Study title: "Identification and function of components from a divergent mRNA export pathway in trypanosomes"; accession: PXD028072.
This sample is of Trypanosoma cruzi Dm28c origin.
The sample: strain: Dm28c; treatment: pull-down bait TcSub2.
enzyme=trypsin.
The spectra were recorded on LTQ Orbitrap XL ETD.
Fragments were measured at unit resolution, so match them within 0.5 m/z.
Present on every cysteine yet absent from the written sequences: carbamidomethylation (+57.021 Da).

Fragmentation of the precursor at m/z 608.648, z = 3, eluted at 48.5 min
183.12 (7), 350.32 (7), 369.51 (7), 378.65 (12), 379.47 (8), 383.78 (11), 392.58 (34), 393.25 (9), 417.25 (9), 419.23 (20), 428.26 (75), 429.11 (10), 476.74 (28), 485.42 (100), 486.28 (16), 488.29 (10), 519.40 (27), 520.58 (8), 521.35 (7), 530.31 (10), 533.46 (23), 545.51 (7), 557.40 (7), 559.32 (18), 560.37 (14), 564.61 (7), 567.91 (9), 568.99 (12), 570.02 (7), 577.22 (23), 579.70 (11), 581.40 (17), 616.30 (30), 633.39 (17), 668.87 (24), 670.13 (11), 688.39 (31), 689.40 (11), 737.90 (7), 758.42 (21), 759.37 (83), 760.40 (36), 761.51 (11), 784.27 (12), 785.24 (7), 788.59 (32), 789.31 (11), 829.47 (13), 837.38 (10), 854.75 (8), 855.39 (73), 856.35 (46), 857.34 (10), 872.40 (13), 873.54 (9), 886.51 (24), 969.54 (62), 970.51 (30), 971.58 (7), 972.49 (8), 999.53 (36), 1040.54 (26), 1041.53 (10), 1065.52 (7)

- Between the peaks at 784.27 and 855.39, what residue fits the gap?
  A difference of 71.12 is observed; it matches alanine (A), residue mass 71.04.

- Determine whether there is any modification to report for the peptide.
  Reportable modification: yes; cyclisation to pyroglutamate on the N-terminus.

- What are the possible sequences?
  [Gln->pyro-Glu]-QHTEHPAAPIAEAILDK
ID confidence: firm
Not ruled out: none

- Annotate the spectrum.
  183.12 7 ?
350.32 7 ?
369.51 7 ?
378.65 12 ?
379.47 8 ?
383.78 11 ?
392.58 34 b7++
393.25 9 ?
417.25 9 ?
419.23 20 b8-H2O++
428.26 75 b8++
429.11 10 ?
476.74 28 ?
485.42 100 y9++
486.28 16 ?
488.29 10 y4
519.40 27 ?
520.58 8 ?
521.35 7 ?
530.31 10 ?
533.46 23 b10++
545.51 7 ?
557.40 7 ?
559.32 18 y5
560.37 14 ?
564.61 7 ?
567.91 9 ?
568.99 12 b11++
570.02 7 ?
577.22 23 ?
579.70 11 ?
581.40 17 ?
616.30 30 b5
633.39 17 b12++
668.87 24 b13++
670.13 11 ?
688.39 31 y6
689.40 11 y6 13C
737.90 7 y14++
758.42 21 ?
759.37 83 y7
760.40 36 y7 13C
761.51 11 ?
784.27 12 b7
785.24 7 b7 13C
788.59 32 y15++
789.31 11 ?
829.47 13 ?
837.38 10 b8-H2O
854.75 8 ?
855.39 73 b8
856.35 46 b8 13C
857.34 10 ?
872.40 13 y8
873.54 9 y8 13C
886.51 24 ?
969.54 62 y9
970.51 30 y9 13C
971.58 7 ?
972.49 8 ?
999.53 36 ?
1040.54 26 y10
1041.53 10 y10 13C
1065.52 7 b10

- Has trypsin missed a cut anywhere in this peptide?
  Missed cleavages: none.

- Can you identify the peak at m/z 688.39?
  mz=688.39; ion=y6; description=the last 6 residues (EAILDK), charge 1+

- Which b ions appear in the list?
  b5, b7, b8, b10, b11, b12 and b13.

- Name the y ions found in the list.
  y4, y5, y6, y7, y8, y9, y10, y14 and y15.